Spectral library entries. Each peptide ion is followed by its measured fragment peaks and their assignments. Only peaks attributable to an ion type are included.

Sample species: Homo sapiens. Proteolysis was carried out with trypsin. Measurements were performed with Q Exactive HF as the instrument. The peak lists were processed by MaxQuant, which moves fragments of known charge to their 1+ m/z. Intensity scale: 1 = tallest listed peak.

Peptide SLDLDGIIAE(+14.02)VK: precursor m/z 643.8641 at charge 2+
#1 147.113 ... 0.094 y1
#2 173.128 ... 1.000 a2
#3 183.112 ... 0.030 b2-H2O
#4 201.123 ... 0.474 b2
#5 215.102 ... 0.065 internal-AE(+14.02)
#6 215.139 ... 0.034 internal-E(+14.02)V-CO
#7 229.118 ... 0.119 internal-LD
#8 243.135 ... 0.024 internal-E(+14.02)V
#9 246.180 ... 0.082 y2
#10 284.197 ... 0.055 internal-GII
#11 286.139 ... 0.083 internal-LDG
#12 314.171 ... 0.028 internal-AE(+14.02)V
#13 316.149 ... 0.378 b3
#14 371.230 ... 0.096 y3-H2O
#15 389.239 ... 0.071 y3
#16 399.220 ... 0.053 internal-LDGI
#17 401.167 ... 0.054 internal-DLDG
#18 460.278 ... 0.137 y4
#19 573.359 ... 0.181 y5
#20 743.462 ... 0.146 y7
#21 858.490 ... 0.170 y8
#22 1086.606 ... 0.151 y10
Confidence: very likely

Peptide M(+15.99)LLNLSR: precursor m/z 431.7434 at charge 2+
#1 158.092 ... 0.066 y1-NH3
#2 173.128 ... 0.086 internal-LS-CO
#3 175.119 ... 0.316 y1
#4 183.112 ... 0.035 internal-LS-H2O
#5 197.128 ... 0.094 b2-CH4SO
#6 200.139 ... 0.049 internal-LN-CO
#7 201.123 ... 0.096 internal-LS
#8 228.135 ... 0.115 internal-LN
#9 233.131 ... 0.644 a2
#10 245.124 ... 0.084 y2-NH3
#11 261.126 ... 0.147 b2
#12 262.151 ... 0.158 y2
#13 310.212 ... 0.073 b3-CH4SO
#14 341.218 ... 0.041 internal-LLN
#15 358.209 ... 0.057 y3-NH3
#16 374.208 ... 0.072 b3
#17 375.235 ... 0.117 y3
#18 399.742 ... 0.104 precursor-CH4SO²⁺
#19 472.253 ... 0.100 y4-NH3
#20 489.277 ... 0.652 y4
#21 585.333 ... 0.045 y5-NH3
#22 602.361 ... 1.000 y5
#23 715.445 ... 0.208 y6
Confidence: near certain